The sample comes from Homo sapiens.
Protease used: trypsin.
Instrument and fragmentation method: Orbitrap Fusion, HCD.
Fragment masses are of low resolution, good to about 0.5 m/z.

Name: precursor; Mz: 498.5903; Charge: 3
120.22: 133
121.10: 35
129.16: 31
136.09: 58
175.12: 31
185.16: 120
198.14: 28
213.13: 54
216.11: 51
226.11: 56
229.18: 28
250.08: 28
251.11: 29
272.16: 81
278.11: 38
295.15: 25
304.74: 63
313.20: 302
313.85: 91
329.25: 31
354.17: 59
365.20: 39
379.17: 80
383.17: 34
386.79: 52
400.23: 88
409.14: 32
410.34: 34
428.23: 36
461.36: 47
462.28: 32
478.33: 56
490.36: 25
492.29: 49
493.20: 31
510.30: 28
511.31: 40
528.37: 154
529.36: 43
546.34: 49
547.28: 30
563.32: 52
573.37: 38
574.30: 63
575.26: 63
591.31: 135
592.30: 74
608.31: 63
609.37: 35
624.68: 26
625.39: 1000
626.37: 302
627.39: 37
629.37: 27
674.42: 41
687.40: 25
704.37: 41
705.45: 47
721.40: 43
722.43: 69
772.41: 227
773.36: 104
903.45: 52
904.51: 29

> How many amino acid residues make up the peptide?
Length: 12 residues.

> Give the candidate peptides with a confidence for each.
  VLTNYMFPQQPR (99%)

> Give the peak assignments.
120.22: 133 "imm F"
121.10: 35 "?"
129.16: 31 "?"
136.09: 58 "imm Y"
175.12: 31 "y(1)"
185.16: 120 "a(2)"
198.14: 28 "?"
213.13: 54 "b(2)"
216.11: 51 "?"
226.11: 56 "?"
229.18: 28 "?"
250.08: 28 "?"
251.11: 29 "?"
272.16: 81 "y(2)"
278.11: 38 "?"
295.15: 25 "?"
304.74: 63 "?"
313.20: 302 "y(5)²⁺"
313.85: 91 "?"
329.25: 31 "?"
354.17: 59 "?"
365.20: 39 "?"
379.17: 80 "?"
383.17: 34 "y(3)-NH3"
386.79: 52 "y(6)²⁺"
400.23: 88 "y(3)"
409.14: 32 "?"
410.34: 34 "?"
428.23: 36 "b(4)"
461.36: 47 "?"
462.28: 32 "?"
478.33: 56 "?"
490.36: 25 "?"
492.29: 49 "?"
493.20: 31 "?"
510.30: 28 "y(4)-H2O"
511.31: 40 "y(4)-NH3"
528.37: 154 "y(4)"
529.36: 43 "y(4) M+1"
546.34: 49 "?"
547.28: 30 "?"
563.32: 52 "?"
573.37: 38 "?"
574.30: 63 "b(5)-NH3"
575.26: 63 "?"
591.31: 135 "b(5)"
592.30: 74 "?"
608.31: 63 "y(5)-NH3"
609.37: 35 "?"
624.68: 26 "?"
625.39: 1000 "y(5)"
626.37: 302 "y(5) M+1"
627.39: 37 "?"
629.37: 27 "?"
674.42: 41 "?"
687.40: 25 "?"
704.37: 41 "b(6)-H2O"
705.45: 47 "?"
721.40: 43 "?"
722.43: 69 "b(6)"
772.41: 227 "y(6)"
773.36: 104 "y(6) M+1"
903.45: 52 "y(7)"
904.51: 29 "y(7) M+1"